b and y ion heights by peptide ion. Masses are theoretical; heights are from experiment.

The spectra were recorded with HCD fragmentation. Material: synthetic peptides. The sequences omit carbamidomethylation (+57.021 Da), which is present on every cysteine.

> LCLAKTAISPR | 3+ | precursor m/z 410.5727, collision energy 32
175.12 (73) y1
272.17 (20) y5 2+
272.17 (20) y2
274.12 (67) b2
359.20 (53) y3
386.74 (14) y7 2+
472.29 (60) y4
543.32 (61) y5
558.81 (49) y10 2+
644.37 (100) y6
772.47 (28) y7
843.50 (45) y8

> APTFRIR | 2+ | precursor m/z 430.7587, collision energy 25
169.10 (21) b2
175.12 (44) y1
288.20 (7) y2
395.24 (100) y6 2+
573.31 (19) b5
686.40 (22) b6
692.42 (23) y5

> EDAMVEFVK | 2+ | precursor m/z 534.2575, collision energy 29
147.11 (17) y1
245.08 (17) b2
246.18 (13) y2
311.18 (1) y5 2+
316.11 (11) b3
376.70 (6) y6 2+
393.25 (21) y3
412.22 (2) y7 2+
447.15 (2) b4
522.29 (59) y4
546.22 (1) b5
621.36 (100) y5
675.27 (1) b6
752.40 (36) y6
823.44 (31) y7
938.47 (8) y8

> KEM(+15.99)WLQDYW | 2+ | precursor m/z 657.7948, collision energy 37
205.10 (100) y1
258.14 (7) b2
352.68 (2) b5 2+
368.16 (22) y2
405.18 (16) b3
474.22 (3) b7 2+
591.26 (27) b4
704.34 (31) b5
832.40 (8) b6
947.43 (37) b7
1110.49 (2) b8

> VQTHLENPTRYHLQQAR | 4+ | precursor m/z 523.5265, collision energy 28
175.12 (3) y1
228.13 (30) b2
246.16 (1) y2
308.18 (6) y5 2+
329.18 (3) b3
354.69 (1) b6 2+
374.21 (9) y3
411.71 (1) b7 2+
423.90 (8) y10 3+
458.24 (1) y7 2+
461.91 (7) y11 3+
466.24 (3) b4
492.92 (2) b12 3+
502.27 (14) y4
504.93 (3) y12 3+
510.76 (4) b9 2+
530.61 (1) b13 3+
536.29 (2) y8 2+
542.62 (9) y13 3+
573.30 (2) b14 3+
579.32 (2) b5
586.82 (2) y9 2+
588.31 (37) y14 3+
588.81 (1) b10 2+
615.36 (5) y5
615.98 (6) b15 3+
621.99 (100) y15 3+
635.34 (19) y10 2+
664.68 (14) y16 3+
670.34 (3) b11 2+
692.37 (15) y11 2+
708.37 (4) b6
738.87 (8) b12 2+
756.89 (19) y12 2+
795.41 (1) b13 2+
813.43 (28) y13 2+
822.41 (1) b7
881.96 (2) y14 2+

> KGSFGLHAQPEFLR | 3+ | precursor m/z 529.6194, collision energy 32
175.12 (11) y1
186.12 (3) b2
273.16 (1) b3
288.20 (3) y2
331.19 (17) y5 2+
364.20 (31) b7 2+
399.72 (16) b8 2+
435.27 (11) y3
463.75 (21) b9 2+
477.25 (1) b5
499.26 (20) y8 2+
512.27 (2) b10 2+
555.81 (2) y9 2+
564.31 (6) y4
576.79 (3) b11 2+
584.32 (7) y10 2+
590.33 (21) b6
650.33 (2) b12 2+
657.85 (8) y11 2+
661.37 (100) y5
701.37 (15) y12 2+
727.39 (8) b7
729.88 (69) y13 2+
789.43 (24) y6
798.43 (17) b8
860.46 (35) y7
926.48 (4) b9
997.52 (12) y8
1110.61 (1) y9
1167.63 (2) y10

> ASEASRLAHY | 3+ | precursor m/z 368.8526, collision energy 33
159.08 (22) b2
182.08 (54) y1
288.12 (5) b3
319.14 (57) y2
373.70 (5) y6 2+
390.18 (7) y3
409.22 (31) y7 2+
446.19 (5) b5
473.74 (19) y8 2+
503.26 (7) y4
517.26 (14) y9 2+
715.37 (100) b7
746.39 (20) y6
817.43 (59) y7

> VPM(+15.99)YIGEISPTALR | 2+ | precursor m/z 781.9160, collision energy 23
175.12 (77) y1
197.13 (25) b2
288.20 (19) y2
507.23 (32) b4
557.34 (40) y5
620.31 (67) b5
644.37 (59) y6
757.46 (36) y7
886.50 (27) y8
943.52 (100) y9
1056.60 (27) y10